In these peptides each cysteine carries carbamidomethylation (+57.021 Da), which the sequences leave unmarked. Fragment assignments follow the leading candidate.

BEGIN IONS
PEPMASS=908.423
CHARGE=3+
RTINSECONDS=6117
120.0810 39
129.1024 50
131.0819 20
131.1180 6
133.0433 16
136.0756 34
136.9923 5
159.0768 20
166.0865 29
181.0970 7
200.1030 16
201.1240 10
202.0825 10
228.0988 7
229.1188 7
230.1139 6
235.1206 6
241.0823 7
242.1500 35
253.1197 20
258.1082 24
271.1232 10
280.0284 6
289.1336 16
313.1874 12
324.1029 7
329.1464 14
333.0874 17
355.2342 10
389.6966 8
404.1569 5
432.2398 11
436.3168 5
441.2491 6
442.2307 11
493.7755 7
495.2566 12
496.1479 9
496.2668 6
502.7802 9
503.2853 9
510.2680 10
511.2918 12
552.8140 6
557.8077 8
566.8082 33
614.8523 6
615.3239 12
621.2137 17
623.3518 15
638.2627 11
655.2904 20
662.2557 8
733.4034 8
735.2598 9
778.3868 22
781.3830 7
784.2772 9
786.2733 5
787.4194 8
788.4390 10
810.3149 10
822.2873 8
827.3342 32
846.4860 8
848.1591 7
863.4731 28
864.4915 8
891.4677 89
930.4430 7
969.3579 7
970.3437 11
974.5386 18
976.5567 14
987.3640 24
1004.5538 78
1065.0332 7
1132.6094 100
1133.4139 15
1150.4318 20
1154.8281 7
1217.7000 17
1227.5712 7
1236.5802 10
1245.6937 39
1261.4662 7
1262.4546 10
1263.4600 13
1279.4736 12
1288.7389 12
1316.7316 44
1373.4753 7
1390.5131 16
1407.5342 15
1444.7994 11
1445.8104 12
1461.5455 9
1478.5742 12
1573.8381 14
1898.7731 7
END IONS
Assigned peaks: 166.0865 is y1 +F | 253.1197 is y2 +S | 495.2566 is y4 +KN | 655.2904 is y5 +C | 827.3342 is y7 +GD | 987.3640 is y8 +C | 1150.4318 is y9 +Y | 1279.4736 is y10 +E | 1407.5342 is y11 +Q | 1478.5742 is y12 +A | 159.0768 is b2 +SA | 615.3239 is b6 | 778.3868 is b7 +Y | 389.6966 is b7(2+) | 891.4677 is b8 +I | 1004.5538 is b9 +L | 502.7802 is b9(2+) | 1132.6094 is b10 +Q | 566.8082 is b10(2+) | 1245.6937 is b11 +L | 623.3518 is b11(2+) | 1316.7316 is b12 +A | 1444.7994 is b13 +Q | 1573.8381 is b14 +E | 787.4194 is b14(2+) | 638.2627 is y5-17 | 810.3149 is y7-17 | 969.3579 is y8-18 | 970.3437 is y8-17 | 1133.4139 is y9-17 | 1261.4662 is y10-18 | 1262.4546 is y10-17 | 1390.5131 is y11-17 | 1461.5455 is y12-17 | 228.0988 is b3-18 | 493.7755 is b9-18(2+) | 557.8077 is b10-18(2+) | 1227.5712 is b21-17(2+) | 131.0819 is a2 | 863.4731 is a8 | 976.5567 is a9 | 1217.7000 is a11 | 1288.7389 is a12 | 200.1030 is int(AQ) | 202.0825 is int(NS) | 230.1139 is int(QE-28) | 242.1500 is int(LQ) | 258.1082 is int(QE) | 289.1336 is int(CK) | 313.1874 is int(QLA) | 324.1029 is int(YC) | 329.1464 is int(AQE) | 333.0874 is int(CGD) | 355.2342 is int(ILQ) | 441.2491 is int(QLAQ) | 442.2307 is int(LAQE) | 496.1479 is int(YCGD) | 120.0810 is Imm-F | 133.0433 is Imm-C(cam) | 136.0756 is Imm-Y | 503.2853 is b9(2+) M+1 | 1263.4600 is y10-17 M+1 | 1445.8104 is b13 M+1
Peptide call: SASVNRYILQLAQEYCGDCKNSF (99%)
Cleavages seen: 16 of 22
Termini: one end was not made by the enzyme
Stretches of unproven order: S1-A2, S3-R6, G17-D18, K20-N21

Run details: Enzyme used for proteolysis: Asp-N. Note that the data were acquired on Orbitrap Exploris 480 with HCD fragmentation.